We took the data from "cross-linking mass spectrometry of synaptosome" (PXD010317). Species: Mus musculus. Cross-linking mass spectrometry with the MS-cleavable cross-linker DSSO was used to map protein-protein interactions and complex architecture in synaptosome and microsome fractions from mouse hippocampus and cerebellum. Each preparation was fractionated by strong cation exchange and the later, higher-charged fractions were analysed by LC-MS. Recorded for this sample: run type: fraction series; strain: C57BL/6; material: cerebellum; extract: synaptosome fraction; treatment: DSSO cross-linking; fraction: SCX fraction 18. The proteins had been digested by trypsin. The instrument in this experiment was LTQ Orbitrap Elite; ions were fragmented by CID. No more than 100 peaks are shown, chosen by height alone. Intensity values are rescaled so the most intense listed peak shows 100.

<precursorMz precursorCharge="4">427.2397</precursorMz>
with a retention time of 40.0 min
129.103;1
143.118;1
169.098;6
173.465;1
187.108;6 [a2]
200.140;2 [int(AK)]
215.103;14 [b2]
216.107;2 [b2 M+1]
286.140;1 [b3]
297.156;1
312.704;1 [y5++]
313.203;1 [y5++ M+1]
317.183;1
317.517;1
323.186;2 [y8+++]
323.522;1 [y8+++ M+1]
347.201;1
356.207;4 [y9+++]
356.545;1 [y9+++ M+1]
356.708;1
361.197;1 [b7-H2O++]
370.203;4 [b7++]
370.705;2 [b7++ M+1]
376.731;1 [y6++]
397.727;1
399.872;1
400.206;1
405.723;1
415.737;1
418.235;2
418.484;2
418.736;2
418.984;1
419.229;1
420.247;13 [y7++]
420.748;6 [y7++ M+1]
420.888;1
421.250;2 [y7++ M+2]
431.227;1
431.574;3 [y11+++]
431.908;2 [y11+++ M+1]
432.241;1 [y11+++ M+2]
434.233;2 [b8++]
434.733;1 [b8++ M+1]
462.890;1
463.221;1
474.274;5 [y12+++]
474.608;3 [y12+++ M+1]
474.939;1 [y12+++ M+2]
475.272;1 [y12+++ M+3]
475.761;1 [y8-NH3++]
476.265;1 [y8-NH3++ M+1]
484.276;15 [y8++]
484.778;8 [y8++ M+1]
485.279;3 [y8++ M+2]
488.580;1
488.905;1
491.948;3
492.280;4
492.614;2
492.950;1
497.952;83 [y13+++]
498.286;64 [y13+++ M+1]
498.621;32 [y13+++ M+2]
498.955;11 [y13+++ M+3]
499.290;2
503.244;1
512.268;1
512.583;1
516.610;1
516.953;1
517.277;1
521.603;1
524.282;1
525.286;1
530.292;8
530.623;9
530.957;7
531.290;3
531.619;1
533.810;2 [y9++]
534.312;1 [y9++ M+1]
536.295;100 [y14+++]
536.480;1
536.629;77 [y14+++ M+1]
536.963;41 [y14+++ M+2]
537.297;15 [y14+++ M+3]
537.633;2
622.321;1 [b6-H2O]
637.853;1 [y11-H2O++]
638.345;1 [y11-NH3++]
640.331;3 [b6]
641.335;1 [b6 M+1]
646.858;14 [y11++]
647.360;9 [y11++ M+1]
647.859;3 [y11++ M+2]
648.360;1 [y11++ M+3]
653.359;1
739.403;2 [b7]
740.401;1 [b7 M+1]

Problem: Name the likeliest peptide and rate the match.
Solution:
1) VDAKPEVQSQPPRVR (prob. 0.99)

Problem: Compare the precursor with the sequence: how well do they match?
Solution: Against the calculated m/z of 427.2391, the error is +1.5 ppm.

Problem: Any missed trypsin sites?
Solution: It contains 1, located after R13.

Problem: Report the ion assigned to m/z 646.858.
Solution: The annotation at m/z 646.858 is y11++, which stands for the last 11 residues (PEVQSQPPRVR), charge 2+.